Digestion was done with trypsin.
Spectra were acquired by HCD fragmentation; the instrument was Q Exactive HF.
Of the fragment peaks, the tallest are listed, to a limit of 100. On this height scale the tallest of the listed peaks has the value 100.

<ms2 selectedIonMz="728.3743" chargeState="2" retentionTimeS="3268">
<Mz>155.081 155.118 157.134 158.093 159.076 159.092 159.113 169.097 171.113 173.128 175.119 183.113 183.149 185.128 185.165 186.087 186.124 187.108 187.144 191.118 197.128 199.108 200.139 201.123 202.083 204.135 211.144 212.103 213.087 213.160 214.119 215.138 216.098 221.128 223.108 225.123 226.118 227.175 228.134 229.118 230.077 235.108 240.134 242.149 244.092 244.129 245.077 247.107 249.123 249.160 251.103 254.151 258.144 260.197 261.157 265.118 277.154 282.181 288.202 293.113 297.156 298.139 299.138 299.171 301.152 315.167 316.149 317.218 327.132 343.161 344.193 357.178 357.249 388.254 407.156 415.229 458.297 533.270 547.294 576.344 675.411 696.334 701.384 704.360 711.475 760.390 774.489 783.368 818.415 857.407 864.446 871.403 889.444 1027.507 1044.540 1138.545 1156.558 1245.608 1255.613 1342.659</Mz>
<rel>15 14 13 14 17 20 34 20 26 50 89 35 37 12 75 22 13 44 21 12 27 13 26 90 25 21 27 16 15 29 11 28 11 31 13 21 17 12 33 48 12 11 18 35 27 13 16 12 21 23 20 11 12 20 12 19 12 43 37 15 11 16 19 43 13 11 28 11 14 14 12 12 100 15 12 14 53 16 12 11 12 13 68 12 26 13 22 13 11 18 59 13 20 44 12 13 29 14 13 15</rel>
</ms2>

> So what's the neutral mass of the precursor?
That works out to 1454.734 Da: (m/z − 1.00728) × 2.

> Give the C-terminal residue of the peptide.
Lysine [K].

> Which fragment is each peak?
y2 = 260.197, y3 = 357.249, y4 = 458.297, y7 = 701.384, y8 = 864.446, y9 = 1027.507, y10 = 1156.558, y11 = 1255.613, y12 = 1342.659, b2 = 201.123, y10-H2O = 1138.545, b2-H2O = 183.113, b3-H2O = 282.181, a2 = 173.128, int(GAD) = 244.092, int(SVE-H2O) = 298.139, int(SVE) = 316.149, int(YGAD) = 407.156

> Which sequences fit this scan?
  ISVEYYGADTPLK, probability 99%

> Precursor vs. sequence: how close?
Taking 728.3719 as the calculated m/z, the error equals +3.3 ppm.

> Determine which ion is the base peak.
m/z 357.249, ion y3, the last 3 residues (PLK), charge 1+.